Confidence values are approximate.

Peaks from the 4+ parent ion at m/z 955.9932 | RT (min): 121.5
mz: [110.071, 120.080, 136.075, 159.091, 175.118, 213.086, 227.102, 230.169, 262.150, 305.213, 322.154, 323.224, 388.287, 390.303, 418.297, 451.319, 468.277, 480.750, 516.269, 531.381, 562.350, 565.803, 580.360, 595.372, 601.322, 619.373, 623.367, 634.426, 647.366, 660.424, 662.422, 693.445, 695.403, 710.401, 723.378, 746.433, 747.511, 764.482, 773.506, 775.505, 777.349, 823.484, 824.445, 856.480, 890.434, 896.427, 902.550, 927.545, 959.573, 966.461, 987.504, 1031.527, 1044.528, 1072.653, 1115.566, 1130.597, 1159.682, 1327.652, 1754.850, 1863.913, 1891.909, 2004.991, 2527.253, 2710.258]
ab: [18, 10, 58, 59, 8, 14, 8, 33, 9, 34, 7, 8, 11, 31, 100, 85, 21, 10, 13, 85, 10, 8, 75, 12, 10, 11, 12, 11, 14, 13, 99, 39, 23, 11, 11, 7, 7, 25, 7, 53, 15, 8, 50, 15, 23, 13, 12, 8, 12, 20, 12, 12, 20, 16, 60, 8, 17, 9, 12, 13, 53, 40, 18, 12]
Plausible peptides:
* [+304.2071]-YLNEYGAPDAGGLEHIPLGWSYWYALEK[+304.2071], probability 99%
Calculated mass: 3819.9434 Da
Error: +0.1 ppm
Matched intensity: 49%
Bond coverage: 15 of 27
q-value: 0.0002
From protein: N-acetylglucosamine-6-sulfatase (Gns, Q8BFR4)
Species: Mus musculus
Ions assigned:
451.319,y1
580.360,y2
693.445,y3
764.482,y4
927.545,y5
468.277,b1
695.403,b3
824.445,b4
987.504,b5
1044.528,b6
1115.566,b7
1327.652,b9
1754.850,b14
1891.909,b15
2004.991,b16
562.350,y2-18
2527.253,b21-18
1863.913,a15
213.086,internal-PD
110.071,immonium H
136.075,immonium Y
159.091,immonium W
305.213,intact tag
Probably mixed in: [+304.2071]-SINPDEAVAYGAAVQAAILSGDK[+304.2071] [z=3] - b3 619.373, y3 623.367, y4 710.401, y5 823.484, b7 1031.527, b8 1130.597

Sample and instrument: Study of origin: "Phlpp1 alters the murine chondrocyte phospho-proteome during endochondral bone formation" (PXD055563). The sample analysed here came from Mus musculus. Experimental condition: material: chondrocytes; extract: total protein (unenriched); fraction: 11. Enzymatic digestion was performed using trypsin. Spectra were acquired on Orbitrap Fusion Lumos.